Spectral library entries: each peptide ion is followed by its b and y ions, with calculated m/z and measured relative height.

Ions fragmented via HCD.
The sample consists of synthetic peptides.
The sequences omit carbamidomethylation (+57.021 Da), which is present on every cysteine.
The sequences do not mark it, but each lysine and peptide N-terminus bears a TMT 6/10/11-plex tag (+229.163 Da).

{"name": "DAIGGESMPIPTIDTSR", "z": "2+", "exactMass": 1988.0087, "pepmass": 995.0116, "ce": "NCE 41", "productMz": [175.119,262.151,345.197,363.199,416.234,478.226,529.318,586.340,591.310,643.361,692.357,772.404,789.410,859.436,990.476,999.547,1087.529,1200.613,1217.620,1460.705,1644.826], "y": [40,9,100,81,80,9,32,14,4,14,3,39,26,46,21,19,5,4,10,8,5], "ion": ["y1","y2","b1","y3","b2","y4","b3","b4","y5","b5","y6","b6","y7","b7","b8","y9","b9","b10","y11","y14","y16"]}

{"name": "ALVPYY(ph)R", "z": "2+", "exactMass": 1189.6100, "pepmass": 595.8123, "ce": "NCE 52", "productMz": [175.119,301.207,414.291,418.149,513.360,678.265,777.333,890.417], "y": [46,95,100,8,51,18,3,2], "ion": ["y1","b1","b2","y2","b3","y4","y5","y6"]}

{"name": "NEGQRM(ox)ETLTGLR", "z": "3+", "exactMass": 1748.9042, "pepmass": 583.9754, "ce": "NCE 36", "productMz": [175.119,288.203,344.213,345.224,407.722,446.272,473.256,530.277,559.356,639.335,658.336,660.404,703.351,731.862,788.404,789.446], "y": [100,5,14,14,23,23,36,18,23,5,23,27,5,23,18,27], "ion": ["y1","y2","b1","y3","b5 2+","y4","b2","b3","y5","y11 2+","b4","y6","b10 2+","b11 2+","b12 2+","y7"]}

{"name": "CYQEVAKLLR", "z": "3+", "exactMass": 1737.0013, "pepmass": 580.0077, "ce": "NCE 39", "productMz": [175.119,288.203,390.201,401.287,415.295,464.829,553.264,593.379,669.368,674.911,681.323,725.910,810.365,829.582,909.434,928.651,980.471,1057.693,1185.752,1348.815], "y": [100,9,55,10,5,20,40,8,47,17,38,17,61,14,21,11,20,11,10,10], "ion": ["y1","y2","b1","y3","y5 2+","y6 2+","b2","y8 2+","b7 2+","y9 2+","b3","b8 2+","b4","y5","b5","y6","b6","y7","y8","y9"]}

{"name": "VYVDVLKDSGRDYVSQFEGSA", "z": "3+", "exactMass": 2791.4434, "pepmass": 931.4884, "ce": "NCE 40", "productMz": [177.087,234.108,329.239,363.151,492.302,591.370,638.407,695.921,706.397,767.948,805.466,845.998,903.512,918.550,985.043,1044.034,1078.094,1142.123,1232.613,1390.835,1402.623,1517.650], "y": [26,5,86,3,52,21,17,45,100,8,23,5,13,18,7,4,7,11,7,7,22,5], "ion": ["y2","y3","b1","y4","b2","b3","b7 2+","b8 2+","b4","b10 2+","b5","b11 2+","b12 2+","b6","b13 2+","y17 2+","b15 2+","b16 2+","y20 2+","b8","y13","y14"]}

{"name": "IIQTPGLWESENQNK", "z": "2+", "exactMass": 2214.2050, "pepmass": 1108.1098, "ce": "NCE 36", "productMz": [343.254,376.276,456.338,490.319,584.397,618.377,685.445,732.420,765.891,816.415,839.519,861.463,948.495,952.603,1077.537,1138.682,1263.617,1267.725,1376.701,1433.722,1530.775,1597.842,1631.823,1759.881,1872.965], "y": [100,28,64,29,100,14,72,26,7,1,10,10,33,14,19,6,19,6,6,7,46,3,10,4,6], "ion": ["b1","y1","b2","y2","b3","y3","b4","y4","y11 2+","y12 2+","b6","y5","y6","b7","y7","b8","y8","b9","y9","y10","y11","b12","y12","y13","y14"]}

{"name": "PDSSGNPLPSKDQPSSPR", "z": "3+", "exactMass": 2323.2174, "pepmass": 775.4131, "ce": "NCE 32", "productMz": [175.119,272.172,442.250,529.282,543.289,616.314,664.362,671.347,673.335,769.933,786.374,787.378,827.446,891.475,898.479,941.995,983.518,997.515,1075.560,1327.717], "y": [6,9,41,6,12,6,38,75,16,25,9,84,100,12,3,25,3,12,3,22], "ion": ["y1","y2","b2","b3","y5","b4","y10 2+","y6","b5","b11 2+","y7","b6","b12 2+","b13 2+","y15 2+","y16 2+","b15 2+","b8","b17 2+","y10"]}

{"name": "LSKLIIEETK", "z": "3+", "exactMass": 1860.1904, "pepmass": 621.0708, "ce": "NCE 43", "productMz": [239.165,343.254,376.276,394.276,430.286,450.818,477.323,507.360,563.902,606.366,628.423,692.944,735.409,759.979,787.544,848.493,900.628,961.577,1013.712,1074.661,1126.796,1255.839,1384.882], "y": [2,38,48,61,16,100,48,74,23,32,24,17,43,13,7,37,12,15,6,7,3,3,2], "ion": ["y2 2+","b1","y1","b3 2+","b2","b4 2+","y2","b5 2+","b6 2+","y3","b7 2+","b8 2+","y4","y9 2+","b3","y5","b4","y6","b5","y7","b6","b7","b8"]}